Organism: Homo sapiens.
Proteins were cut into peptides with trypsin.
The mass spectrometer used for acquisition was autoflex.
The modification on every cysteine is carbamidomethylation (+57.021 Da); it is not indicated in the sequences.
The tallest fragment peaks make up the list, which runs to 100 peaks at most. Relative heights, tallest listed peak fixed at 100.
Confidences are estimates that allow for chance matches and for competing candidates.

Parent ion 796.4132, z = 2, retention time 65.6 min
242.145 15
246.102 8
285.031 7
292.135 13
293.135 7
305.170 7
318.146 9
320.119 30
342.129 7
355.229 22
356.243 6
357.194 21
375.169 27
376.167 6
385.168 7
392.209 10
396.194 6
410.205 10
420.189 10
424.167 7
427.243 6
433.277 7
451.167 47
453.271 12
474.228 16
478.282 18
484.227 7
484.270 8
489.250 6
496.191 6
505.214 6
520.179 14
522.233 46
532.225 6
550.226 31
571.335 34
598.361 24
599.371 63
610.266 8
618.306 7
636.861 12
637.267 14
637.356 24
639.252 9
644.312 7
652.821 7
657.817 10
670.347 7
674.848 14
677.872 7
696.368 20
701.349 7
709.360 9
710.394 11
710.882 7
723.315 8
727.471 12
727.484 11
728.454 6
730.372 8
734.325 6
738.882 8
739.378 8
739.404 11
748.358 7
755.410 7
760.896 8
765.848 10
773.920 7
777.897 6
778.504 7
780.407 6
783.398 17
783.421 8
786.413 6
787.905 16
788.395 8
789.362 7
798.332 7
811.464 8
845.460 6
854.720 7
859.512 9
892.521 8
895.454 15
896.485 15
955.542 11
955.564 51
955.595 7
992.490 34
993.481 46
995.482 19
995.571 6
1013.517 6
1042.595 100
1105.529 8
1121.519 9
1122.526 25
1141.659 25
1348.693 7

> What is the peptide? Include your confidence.
N(+0.98)GFMVSPMKPLEIK (highly likely, 95%)

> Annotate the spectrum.
y9 = 1042.595; y5 = 599.371; y8 = 955.564; b4 = 451.167; y10^2 = 571.335; b5 = 550.226; b3 = 320.119; y10 = 1141.659; PMK internal = 357.194; y8^2 = 478.282; precursor-NH3^2 = 787.905; b6 = 637.267; y11^2 = 636.861; PLEI internal = 453.271; y6 = 727.471; y12^2 = 710.394; b12-H2O^2 = 657.817; MVS internal = 318.146; b5-H2O = 532.225; b7 = 734.325

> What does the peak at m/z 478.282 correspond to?
Ion y8^2 is the peak at m/z 478.282: the last 8 residues (PMKPLEIK), charge 2+.

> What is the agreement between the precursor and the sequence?
Calculated m/z 796.4148 implies an error of -2.0 ppm.

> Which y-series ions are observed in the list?
y5, y6, y8, y9, y10, y11 and y12.